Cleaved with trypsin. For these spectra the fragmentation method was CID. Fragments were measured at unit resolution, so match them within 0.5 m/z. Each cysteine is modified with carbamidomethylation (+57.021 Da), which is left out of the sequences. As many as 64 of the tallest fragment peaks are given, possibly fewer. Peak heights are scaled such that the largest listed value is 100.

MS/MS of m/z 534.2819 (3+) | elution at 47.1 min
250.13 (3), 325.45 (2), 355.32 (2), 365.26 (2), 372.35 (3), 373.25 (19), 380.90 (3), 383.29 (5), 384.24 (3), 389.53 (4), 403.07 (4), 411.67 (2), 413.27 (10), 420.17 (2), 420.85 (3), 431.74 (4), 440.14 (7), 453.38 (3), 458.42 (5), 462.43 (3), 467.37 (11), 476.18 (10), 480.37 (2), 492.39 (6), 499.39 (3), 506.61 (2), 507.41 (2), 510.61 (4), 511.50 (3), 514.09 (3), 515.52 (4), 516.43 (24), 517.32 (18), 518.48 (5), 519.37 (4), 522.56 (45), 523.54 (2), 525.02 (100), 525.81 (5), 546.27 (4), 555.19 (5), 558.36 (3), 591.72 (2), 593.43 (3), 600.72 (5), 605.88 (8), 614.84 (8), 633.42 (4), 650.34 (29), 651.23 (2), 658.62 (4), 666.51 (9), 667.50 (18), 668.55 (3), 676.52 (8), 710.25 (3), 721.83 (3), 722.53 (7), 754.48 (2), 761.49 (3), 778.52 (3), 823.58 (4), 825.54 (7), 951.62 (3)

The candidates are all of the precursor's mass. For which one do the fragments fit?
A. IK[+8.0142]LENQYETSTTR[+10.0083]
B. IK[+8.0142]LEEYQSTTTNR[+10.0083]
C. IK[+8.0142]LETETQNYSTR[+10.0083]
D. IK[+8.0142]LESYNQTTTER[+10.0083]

Answer: C
The matched b and y ions number 7 for A, 4 for B, 17 for C and 8 for D.

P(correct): 0.99
Peaks accounted for: 373.25: y3+ +STR[+10.0083]; 650.34: y5+ +NY; 778.52: y6+ +Q; 250.13: b2+ +IK[+8.0142]; 492.39: b4+ +LE; 593.43: b5+ +T; 722.53: b6+ +E; 823.58: b7+ +T; 951.62: b8+ +Q; 476.18: b8++; 667.50: y11-H2O++; 467.37: b8-H2O++; 605.88: b10-H2O++; 651.23: y5+ 13C